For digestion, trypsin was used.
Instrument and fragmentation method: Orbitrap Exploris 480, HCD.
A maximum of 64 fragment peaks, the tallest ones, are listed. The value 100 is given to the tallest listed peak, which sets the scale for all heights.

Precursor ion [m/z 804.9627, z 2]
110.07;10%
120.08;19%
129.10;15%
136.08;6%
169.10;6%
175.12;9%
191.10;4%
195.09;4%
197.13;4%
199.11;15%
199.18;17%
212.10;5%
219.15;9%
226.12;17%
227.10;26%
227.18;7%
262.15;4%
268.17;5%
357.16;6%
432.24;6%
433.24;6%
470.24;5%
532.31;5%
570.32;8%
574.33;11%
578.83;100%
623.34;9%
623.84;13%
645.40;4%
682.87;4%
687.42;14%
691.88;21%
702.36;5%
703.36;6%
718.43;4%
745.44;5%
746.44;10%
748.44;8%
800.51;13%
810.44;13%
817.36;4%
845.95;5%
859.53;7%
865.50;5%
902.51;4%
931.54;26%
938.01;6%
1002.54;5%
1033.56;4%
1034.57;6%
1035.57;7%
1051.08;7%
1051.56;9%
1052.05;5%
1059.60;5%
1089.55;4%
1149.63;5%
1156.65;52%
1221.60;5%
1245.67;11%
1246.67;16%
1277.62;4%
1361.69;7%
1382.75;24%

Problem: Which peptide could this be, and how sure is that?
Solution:
1) IIPEPQMLINVVSR, 0.99

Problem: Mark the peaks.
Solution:
m/z 175.12: y1
m/z 199.11: internal PE-CO
m/z 199.18: a2
m/z 226.12: internal PQ
m/z 227.10: internal PE
m/z 227.18: b2
m/z 262.15: y2
m/z 357.16: internal PQM
m/z 470.24: internal PQML
m/z 570.32: y10-NH3(2+)
m/z 574.33: y5
m/z 578.83: y10(2+)
m/z 682.87: y12-H2O(2+)
m/z 687.42: y6
m/z 691.88: y12(2+)
m/z 800.51: y7
m/z 931.54: y8
m/z 1059.60: y9
m/z 1149.63: b10
m/z 1156.65: y10
m/z 1382.75: y12